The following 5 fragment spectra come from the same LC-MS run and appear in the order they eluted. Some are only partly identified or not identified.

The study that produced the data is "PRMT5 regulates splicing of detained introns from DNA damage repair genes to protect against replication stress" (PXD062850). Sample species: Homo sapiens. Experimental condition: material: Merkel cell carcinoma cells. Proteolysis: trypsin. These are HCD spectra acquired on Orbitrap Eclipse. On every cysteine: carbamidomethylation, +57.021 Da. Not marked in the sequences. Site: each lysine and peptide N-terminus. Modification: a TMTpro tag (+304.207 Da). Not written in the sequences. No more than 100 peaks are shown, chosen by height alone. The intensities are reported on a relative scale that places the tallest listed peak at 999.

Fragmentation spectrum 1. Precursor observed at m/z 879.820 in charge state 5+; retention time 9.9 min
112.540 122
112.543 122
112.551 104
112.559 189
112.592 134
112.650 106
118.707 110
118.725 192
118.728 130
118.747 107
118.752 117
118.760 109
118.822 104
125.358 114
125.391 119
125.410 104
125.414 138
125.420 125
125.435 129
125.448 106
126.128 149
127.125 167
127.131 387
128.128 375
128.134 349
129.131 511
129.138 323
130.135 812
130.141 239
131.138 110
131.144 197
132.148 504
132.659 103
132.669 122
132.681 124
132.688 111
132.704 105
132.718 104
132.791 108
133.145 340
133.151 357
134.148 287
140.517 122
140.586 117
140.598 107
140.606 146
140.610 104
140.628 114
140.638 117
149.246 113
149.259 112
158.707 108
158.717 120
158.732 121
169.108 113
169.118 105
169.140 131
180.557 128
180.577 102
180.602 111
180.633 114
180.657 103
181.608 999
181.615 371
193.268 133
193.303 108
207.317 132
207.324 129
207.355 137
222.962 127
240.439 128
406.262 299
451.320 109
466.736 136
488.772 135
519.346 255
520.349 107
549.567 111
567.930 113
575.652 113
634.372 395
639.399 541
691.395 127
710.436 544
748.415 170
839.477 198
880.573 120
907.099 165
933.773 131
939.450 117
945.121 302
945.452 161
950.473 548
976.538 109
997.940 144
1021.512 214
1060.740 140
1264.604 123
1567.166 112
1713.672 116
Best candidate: TLN[Deamidated]GGSDAQDGNQPQHNGESNEDSKDNHEASTK
P(correct): 90%
Modified residues: deamidation on N3 | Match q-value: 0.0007 | Neutral mass: 4394.064 Da
Labelled peaks:
ion	m/z
tag reporter	126.128
tag reporter	127.125
tag reporter	127.131
tag reporter	128.128
tag reporter	128.134
tag reporter	129.131
tag reporter	129.138
tag reporter	130.135
tag reporter	130.141
tag reporter	131.138
tag reporter	131.144
tag reporter	132.148
tag reporter	133.145
tag reporter	133.151
tag reporter	134.148
b1+	406.262
y1+	451.320
y6++	488.772
b2+	519.346
b2+ isotope	520.349
y10+++	575.652
b3+	634.372
y3+	639.399
b4+	691.395
y4+	710.436
b5+	748.415
y5+	839.477
b7+	950.473
y6+	976.538
b8+	1021.512
b10+	1264.604

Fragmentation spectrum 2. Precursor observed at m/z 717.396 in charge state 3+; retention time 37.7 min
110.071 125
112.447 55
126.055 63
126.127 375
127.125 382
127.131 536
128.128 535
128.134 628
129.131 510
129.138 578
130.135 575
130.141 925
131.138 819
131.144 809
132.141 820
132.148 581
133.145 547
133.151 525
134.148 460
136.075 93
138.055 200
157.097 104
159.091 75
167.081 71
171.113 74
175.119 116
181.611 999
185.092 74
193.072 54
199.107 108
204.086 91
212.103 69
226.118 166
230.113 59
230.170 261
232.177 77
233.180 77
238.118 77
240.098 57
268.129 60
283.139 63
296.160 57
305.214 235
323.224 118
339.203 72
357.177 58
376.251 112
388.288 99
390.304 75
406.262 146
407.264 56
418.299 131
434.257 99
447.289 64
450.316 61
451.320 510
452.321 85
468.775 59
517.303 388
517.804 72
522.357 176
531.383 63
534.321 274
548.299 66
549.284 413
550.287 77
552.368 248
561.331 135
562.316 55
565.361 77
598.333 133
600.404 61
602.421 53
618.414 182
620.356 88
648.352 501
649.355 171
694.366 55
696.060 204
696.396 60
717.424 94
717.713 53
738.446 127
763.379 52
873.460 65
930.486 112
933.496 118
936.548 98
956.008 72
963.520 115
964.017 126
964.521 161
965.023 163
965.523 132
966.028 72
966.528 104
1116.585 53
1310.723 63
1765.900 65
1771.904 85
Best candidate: EDVPQGVSPPTWTK via the M+1 peak
P(correct): 99%
Modified residues: only the fixed ones | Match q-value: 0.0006 | Neutral mass: 2149.166 Da (M+1 peak)
Labelled peaks:
ion	m/z
tag reporter	126.127
tag reporter	127.125
tag reporter	127.131
tag reporter	128.128
tag reporter	128.134
tag reporter	129.131
tag reporter	129.138
tag reporter	130.135
tag reporter	130.141
tag reporter	131.138
tag reporter	131.144
tag reporter	132.141
tag reporter	132.148
tag reporter	133.145
tag reporter	133.151
tag reporter	134.148
immonium W	159.091
internal-PQG	283.139
internal-PPT	296.160
tag ion	305.214
a1+	406.262
a1+ isotope	407.264
b1+	434.257
y1+	451.320
y1+ isotope	452.321
y5++	468.775
y6++	517.303
y6++ isotope	517.804
b2+	549.284
b2+ isotope	550.287
y2+	552.368
a3+	620.356
b3+	648.352
b3+ isotope	649.355
y3+	738.446
b5+	873.460
b6+	930.486
y5+	936.548
b8+	1116.585

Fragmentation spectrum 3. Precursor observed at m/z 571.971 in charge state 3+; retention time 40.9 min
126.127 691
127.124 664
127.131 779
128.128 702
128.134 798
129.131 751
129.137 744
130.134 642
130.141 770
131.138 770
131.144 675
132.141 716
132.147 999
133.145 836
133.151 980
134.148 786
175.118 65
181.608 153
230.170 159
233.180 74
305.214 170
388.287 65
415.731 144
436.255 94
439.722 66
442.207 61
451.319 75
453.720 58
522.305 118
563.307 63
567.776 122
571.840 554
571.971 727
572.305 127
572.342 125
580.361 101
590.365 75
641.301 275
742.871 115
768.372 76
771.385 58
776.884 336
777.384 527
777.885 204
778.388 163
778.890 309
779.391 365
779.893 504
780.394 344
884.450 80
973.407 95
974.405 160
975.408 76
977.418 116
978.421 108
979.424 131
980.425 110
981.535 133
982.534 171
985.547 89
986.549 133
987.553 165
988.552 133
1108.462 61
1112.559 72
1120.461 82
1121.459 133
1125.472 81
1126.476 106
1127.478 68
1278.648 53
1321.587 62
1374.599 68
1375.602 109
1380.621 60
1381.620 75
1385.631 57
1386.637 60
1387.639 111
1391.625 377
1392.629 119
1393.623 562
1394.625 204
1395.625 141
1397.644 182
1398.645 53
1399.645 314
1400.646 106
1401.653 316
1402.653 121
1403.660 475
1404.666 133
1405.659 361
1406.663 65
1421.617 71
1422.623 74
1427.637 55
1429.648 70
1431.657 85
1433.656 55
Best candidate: MATFEIDEK with a sodium ion in place of a proton (+21.982 Da); the site is not settled
P(correct): 40%
Other contenders: anything else (confidence 60%)
Neutral mass: 1712.891 Da
Labelled peaks:
ion	m/z
tag reporter	126.127
tag reporter	127.124
tag reporter	127.131
tag reporter	128.128
tag reporter	128.134
tag reporter	129.131
tag reporter	129.137
tag reporter	130.134
tag reporter	130.141
tag reporter	131.138
tag reporter	131.144
tag reporter	132.141
tag reporter	132.147
tag reporter	133.145
tag reporter	133.151
tag reporter	134.148
tag ion	305.214
y4++	415.731
b1+	436.255
y1+	451.319
precursor+++	571.971
precursor+++ isotope	572.305
y2+	580.361
b5+	884.450
y8+	1278.648

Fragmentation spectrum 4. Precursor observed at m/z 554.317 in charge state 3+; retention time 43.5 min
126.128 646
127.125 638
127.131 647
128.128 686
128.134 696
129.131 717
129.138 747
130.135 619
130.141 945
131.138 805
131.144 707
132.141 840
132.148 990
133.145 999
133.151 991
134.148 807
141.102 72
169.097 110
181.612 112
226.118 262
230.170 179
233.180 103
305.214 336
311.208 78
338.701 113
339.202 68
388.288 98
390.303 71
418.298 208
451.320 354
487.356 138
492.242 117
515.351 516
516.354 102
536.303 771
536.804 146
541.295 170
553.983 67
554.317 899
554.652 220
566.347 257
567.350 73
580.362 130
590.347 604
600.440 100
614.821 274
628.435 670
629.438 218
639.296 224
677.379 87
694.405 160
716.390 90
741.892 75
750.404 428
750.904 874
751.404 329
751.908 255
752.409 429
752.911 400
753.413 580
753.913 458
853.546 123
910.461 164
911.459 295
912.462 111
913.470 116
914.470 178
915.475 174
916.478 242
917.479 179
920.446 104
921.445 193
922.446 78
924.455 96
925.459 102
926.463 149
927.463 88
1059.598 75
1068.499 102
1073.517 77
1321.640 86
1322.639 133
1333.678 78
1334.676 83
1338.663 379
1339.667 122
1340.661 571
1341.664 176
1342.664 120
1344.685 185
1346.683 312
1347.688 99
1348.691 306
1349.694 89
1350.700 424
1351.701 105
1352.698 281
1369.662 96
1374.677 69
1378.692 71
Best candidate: LGDLGAIDEK and a sodium ion in place of a proton (+21.982 Da), position not fixed by the fragments
P(correct): 25%
Other contenders: anything else (confidence 75%)
Neutral mass: 1659.929 Da
Labelled peaks:
ion	m/z
tag reporter	126.128
tag reporter	127.125
tag reporter	127.131
tag reporter	128.128
tag reporter	128.134
tag reporter	129.131
tag reporter	129.138
tag reporter	130.135
tag reporter	130.141
tag reporter	131.138
tag reporter	131.144
tag reporter	132.141
tag reporter	132.148
tag reporter	133.145
tag reporter	133.151
tag reporter	134.148
tag ion	305.214
a1+	390.303
b1+	418.298
y1+	451.320
y7++	536.303
y7++ isotope	536.804
precursor+++	554.317
precursor+++ isotope	554.652
y2+	580.362
b3+	590.347

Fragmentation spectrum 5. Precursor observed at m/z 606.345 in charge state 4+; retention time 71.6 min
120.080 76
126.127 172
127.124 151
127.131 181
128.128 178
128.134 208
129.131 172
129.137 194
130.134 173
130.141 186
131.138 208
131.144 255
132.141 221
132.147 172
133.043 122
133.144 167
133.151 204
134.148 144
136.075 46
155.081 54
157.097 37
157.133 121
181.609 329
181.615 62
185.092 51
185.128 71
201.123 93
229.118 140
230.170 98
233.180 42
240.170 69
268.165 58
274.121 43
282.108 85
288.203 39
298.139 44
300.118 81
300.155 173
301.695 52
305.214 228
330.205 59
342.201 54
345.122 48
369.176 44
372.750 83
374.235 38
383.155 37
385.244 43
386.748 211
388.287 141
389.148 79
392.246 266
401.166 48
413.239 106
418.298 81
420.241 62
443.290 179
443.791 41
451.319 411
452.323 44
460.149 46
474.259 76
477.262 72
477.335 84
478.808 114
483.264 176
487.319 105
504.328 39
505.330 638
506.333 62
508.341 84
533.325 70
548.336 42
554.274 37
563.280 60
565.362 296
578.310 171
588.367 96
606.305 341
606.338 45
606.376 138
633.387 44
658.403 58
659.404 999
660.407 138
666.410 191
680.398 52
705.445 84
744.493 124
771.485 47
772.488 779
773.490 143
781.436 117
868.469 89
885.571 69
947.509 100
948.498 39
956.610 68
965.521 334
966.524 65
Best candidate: SIPGILALDLCPSDTNK
P(correct): 99%
Modified residues: only the fixed ones | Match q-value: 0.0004 | Neutral mass: 2421.351 Da
Labelled peaks:
ion	m/z
tag reporter	126.127
tag reporter	127.124
tag reporter	127.131
tag reporter	128.128
tag reporter	128.134
tag reporter	129.131
tag reporter	129.137
tag reporter	130.134
tag reporter	130.141
tag reporter	131.138
tag reporter	131.144
tag reporter	132.141
tag reporter	132.147
immonium C(cam)	133.043
tag reporter	133.144
tag reporter	133.151
tag reporter	134.148
internal-PG	155.081
internal-PS-CO	157.097
internal-LA-CO	157.133
internal-PS	185.092
internal-LA	185.128
internal-LD-CO	201.123
internal-LD	229.118
internal-IPG	268.165
internal-LC	274.121
internal-PSD-H2O	282.108
internal-PSD	300.118
internal-ALD	300.155
tag ion	305.214
internal-LDL	342.201
internal-CPS	345.122
internal-DLC	389.148
b1+	392.246
internal-PSDT	401.166
internal-LALD	413.239
y1+	451.319
y1+ isotope	452.323
internal-CPSD	460.149
y6-H2O++	474.259
a2+	477.335
y6++	483.264
b2-H2O+	487.319
b2+	505.330
b2+ isotope	506.333
y2-NH3+	548.336
y7-H2O++	554.274
y7++	563.280
y2+	565.362
precursor++++	606.338
b4+	659.404
b4+ isotope	660.407
y3+	666.410
a5+	744.493
b5+	772.488
b5+ isotope	773.490
y4+	781.436
y5+	868.469
b6+	885.571
y6-H2O+	947.509
y6-NH3+	948.498
b7+	956.610
y6+	965.521
y6+ isotope	966.524